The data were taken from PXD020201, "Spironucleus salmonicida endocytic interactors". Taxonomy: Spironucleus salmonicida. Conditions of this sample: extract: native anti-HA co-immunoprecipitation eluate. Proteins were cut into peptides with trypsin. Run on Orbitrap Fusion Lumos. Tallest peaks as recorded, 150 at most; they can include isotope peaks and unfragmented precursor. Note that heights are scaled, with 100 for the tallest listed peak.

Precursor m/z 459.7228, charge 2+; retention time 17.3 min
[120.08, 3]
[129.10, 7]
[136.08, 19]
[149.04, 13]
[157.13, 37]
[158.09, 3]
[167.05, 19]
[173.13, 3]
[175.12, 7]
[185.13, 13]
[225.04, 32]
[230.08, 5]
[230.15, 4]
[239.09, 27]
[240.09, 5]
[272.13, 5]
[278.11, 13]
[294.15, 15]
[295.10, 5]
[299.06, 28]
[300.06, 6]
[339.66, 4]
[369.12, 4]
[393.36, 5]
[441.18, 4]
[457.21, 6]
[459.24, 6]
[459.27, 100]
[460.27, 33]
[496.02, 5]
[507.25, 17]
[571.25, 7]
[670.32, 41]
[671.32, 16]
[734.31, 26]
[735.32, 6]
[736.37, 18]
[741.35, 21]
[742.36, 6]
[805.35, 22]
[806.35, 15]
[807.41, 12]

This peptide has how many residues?
The peptide is 7 residues long.

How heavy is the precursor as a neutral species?
Neutral mass: 917.431 Da; formula: (m/z − 1.00728) × 2.

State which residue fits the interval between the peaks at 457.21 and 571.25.
The observed gap, 114.04, agrees with the residue mass of asparagine (N), 114.04.

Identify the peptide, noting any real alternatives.
  LAYNYM(ox)K, probability 0.99

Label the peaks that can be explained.
y1-H2O	129.10
imm(Y)	136.08
a2	157.13
b2	185.13
y2-CH4SO	230.15
y2	294.15
YNY internal	441.18
y3	457.21
y4-CH4SO	507.25
y4	571.25
y5-CH4SO	670.32
y5-CH4SO isotope	671.32
y5	734.31
y5 isotope	735.32
y6-CH4SO	741.35
y6-CH4SO isotope	742.36
y6	805.35
y6 isotope	806.35

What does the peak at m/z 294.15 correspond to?
mz=294.15; ion=y2; description=the last 2 residues (MK), charge 1+